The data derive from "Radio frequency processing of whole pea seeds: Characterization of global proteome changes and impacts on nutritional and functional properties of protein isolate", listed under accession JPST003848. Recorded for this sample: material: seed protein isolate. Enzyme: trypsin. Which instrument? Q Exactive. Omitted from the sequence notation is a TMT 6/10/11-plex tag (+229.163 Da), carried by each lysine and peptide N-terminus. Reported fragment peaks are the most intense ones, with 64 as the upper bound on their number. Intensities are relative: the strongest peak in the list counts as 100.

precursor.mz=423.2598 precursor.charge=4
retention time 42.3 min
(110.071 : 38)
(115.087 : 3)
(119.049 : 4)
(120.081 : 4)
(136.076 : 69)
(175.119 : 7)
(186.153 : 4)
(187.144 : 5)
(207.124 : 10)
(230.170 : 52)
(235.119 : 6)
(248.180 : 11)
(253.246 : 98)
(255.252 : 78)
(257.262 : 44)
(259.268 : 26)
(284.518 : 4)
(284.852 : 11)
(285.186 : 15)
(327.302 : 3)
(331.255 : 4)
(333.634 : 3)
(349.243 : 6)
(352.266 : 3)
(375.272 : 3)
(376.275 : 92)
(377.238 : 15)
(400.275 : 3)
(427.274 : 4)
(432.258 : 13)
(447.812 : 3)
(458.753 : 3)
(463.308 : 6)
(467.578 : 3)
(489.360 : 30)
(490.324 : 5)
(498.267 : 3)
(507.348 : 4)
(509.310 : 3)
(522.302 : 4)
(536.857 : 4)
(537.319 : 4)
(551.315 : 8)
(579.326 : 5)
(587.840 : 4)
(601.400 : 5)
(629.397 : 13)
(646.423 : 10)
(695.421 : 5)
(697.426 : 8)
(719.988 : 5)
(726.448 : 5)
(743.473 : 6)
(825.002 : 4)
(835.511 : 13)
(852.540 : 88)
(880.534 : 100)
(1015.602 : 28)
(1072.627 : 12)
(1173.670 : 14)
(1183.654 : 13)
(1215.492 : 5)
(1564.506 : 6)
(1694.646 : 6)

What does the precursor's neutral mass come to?
1689.010 Da; that is (m/z − 1.00728) times 4.

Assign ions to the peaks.
ion	m/z
y1 +K	376.275
y2 +L	489.360
b1 +F	377.238
b2 +L	490.324
b3 +R	646.423
b4 +P	743.473
b5 +H	880.534
b6(2+) +Y	522.302
b3-17	629.397
b4-17	726.448
b5-17(2+)	432.258
b8-18	1183.654
a1	349.243
a5	852.540
imm. H	110.071
imm. F	120.081
imm. Y	136.076
whole tag	230.170

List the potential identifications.
FLRPHYGTLK - 0.99

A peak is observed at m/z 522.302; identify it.
The ion at m/z 522.302 is b6(2+), corresponding to the first 6 residues (FLRPHY), charge 2+.

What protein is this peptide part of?
26S proteasome non-ATPase regulatory subunit 2 homolog (KIW84_073756, A0A9D4VQC8, Pisum sativum), residues 86 to 95; number of other genes with the same peptide: 1.